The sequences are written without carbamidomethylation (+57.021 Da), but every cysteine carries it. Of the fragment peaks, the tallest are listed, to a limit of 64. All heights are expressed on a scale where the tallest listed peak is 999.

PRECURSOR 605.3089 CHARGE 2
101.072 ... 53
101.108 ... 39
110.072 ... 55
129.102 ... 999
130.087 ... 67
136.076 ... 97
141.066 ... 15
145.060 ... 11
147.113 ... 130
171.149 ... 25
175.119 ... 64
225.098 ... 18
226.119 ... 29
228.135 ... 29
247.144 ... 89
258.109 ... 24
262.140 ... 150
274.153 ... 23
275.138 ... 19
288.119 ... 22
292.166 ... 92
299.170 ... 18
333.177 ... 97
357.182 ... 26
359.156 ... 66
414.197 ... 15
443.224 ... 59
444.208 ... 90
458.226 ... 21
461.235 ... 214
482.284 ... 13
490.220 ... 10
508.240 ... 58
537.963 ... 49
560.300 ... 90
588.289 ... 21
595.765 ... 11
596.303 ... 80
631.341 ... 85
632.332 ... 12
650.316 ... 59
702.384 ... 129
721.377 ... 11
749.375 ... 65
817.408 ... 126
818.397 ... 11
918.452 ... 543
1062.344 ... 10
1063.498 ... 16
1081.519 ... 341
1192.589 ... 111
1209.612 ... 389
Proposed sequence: KYTDAAVQADK
Confidence in the match: near certain
Lower-ranked matches: none in contention
Chemical formula: C52H84N14O19
Calculated mass: 1208.6037 Da
Precursor neutral mass: 1208.603 Da
Stretches of unproven order: none
What each peak is:
imm. Q 101.072
a1 101.108
y1-H2O 129.102
y1-NH3 130.087
imm. Y 136.076
y1 147.113
int(VQ) 228.135
int(DAA) 258.109
y2 262.140
b2-H2O 274.153
b2-NH3 275.138
int(TDA) 288.119
b2 292.166
int(AVQ) 299.170
y3 333.177
int(TDAA) 359.156
int(VQAD) 414.197
y4-H2O 443.224
y4-NH3 444.208
y4 461.235
b4 508.240
y5 560.300
precursor-H2O^2 596.303
y6 631.341
b6 650.316
y7 702.384
b7 749.375
y8 817.408
y9 918.452
b10 1063.498
y10 1081.519
precursor 1209.612

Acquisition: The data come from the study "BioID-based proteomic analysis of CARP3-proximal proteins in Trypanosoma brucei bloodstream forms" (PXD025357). Sample species: Trypanosoma brucei. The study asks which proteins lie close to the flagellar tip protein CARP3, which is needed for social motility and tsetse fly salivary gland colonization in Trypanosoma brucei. Experimental condition: material: cells; time: bloodstream form. Digestion was done with trypsin. Instrument = Q Exactive. The peak lists were processed by MaxQuant, which moves fragments of known charge to their 1+ m/z.